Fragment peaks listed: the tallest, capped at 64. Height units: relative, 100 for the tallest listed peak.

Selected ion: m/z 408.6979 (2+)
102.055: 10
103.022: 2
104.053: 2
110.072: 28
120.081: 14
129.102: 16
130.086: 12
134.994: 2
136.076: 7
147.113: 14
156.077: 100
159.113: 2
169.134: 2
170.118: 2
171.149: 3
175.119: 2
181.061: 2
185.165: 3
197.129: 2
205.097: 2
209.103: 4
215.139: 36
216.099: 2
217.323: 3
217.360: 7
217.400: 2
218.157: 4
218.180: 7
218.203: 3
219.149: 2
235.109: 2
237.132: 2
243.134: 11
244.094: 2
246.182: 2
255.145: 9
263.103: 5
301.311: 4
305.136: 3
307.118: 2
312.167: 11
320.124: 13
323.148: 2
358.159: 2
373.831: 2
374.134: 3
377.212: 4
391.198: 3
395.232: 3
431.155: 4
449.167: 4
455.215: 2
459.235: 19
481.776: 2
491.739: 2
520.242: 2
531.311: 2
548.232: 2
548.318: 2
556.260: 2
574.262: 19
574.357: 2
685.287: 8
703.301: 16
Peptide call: IEDFGVH (very strong)
Formula: C37H53N9O12
Mass error: -0.1 ppm
Matched intensity: 67%
Bond coverage: 6 of 6
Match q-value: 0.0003
Protein's organism: Mus musculus
Specificity: one end was not made by the enzyme
Residues whose order the peaks leave open: none
Ion assignments:
immonium E	102.06
immonium H	110.07
immonium F	120.08
y1	156.08
internal FG	205.10
a2	215.14
internal DF-CO	235.11
y2-H2O	237.13
b2	243.13
y2	255.15
internal DF	263.10
y3	312.17
internal DFG	320.12
b3	358.16
internal EDFG	449.17
y4	459.24
y5	574.26
y6-H2O	685.29
y6	703.30

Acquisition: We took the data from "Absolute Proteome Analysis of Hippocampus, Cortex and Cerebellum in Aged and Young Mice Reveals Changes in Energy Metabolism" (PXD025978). Organism: Mus musculus. The sample: strain: C57BL/10J; extract: SDS lysate, MED FASP LysC and trypsin digest. Enzyme: trypsin. Acquisition details: instrument Q Exactive HF, fragmentation HCD.